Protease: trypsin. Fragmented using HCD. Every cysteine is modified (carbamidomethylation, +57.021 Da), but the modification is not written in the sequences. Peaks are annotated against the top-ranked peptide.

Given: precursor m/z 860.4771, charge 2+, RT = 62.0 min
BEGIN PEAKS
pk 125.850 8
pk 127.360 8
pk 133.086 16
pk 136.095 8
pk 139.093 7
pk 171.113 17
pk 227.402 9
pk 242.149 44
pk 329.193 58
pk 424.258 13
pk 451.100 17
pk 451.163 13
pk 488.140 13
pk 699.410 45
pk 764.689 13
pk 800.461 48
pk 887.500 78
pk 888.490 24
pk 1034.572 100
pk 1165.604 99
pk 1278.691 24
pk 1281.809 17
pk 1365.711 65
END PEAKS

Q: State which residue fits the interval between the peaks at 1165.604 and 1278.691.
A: Observed difference: 113.087. Matching residue: leucine or isoleucine (L/I). Residue mass: 113.084.

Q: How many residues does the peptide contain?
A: Length: 17 residues.

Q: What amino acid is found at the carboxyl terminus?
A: Arginine (R)

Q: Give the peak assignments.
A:
* 171.113 = b2
* 242.149 = b3
* 329.193 = y3
* 424.258 = b5-H2O
* 699.410 = y7
* 800.461 = y8
* 887.500 = y9
* 1034.572 = y10
* 1165.604 = b12
* 1278.691 = b13
* 1365.711 = y13

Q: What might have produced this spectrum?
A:
* VAAISLMFSTGSLIGPR: 0.99

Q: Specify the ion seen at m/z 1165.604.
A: Identity of m/z 1165.604: b12 - the first 12 residues (VAAISLMFSTGS), charge 1+.